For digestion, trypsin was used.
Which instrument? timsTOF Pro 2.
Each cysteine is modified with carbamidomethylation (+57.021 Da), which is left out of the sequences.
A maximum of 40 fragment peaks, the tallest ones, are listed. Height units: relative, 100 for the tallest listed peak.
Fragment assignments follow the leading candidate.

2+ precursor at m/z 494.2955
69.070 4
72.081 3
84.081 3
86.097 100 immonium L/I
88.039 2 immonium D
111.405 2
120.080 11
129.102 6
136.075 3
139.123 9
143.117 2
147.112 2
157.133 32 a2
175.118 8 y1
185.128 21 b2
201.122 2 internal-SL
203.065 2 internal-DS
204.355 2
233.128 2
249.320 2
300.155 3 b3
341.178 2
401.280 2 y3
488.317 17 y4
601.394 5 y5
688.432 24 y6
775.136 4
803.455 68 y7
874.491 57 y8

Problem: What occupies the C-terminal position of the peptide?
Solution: Residue: arginine (R).

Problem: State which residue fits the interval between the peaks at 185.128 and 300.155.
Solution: They sit 115.027 apart, and that matches aspartate (D) (residue mass 115.027).

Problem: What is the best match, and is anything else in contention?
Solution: IADSLSLLR
Chance of being right: 99%

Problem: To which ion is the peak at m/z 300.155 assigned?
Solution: Assignment for m/z 300.155: b3, i.e. the first 3 residues (IAD), charge 1+.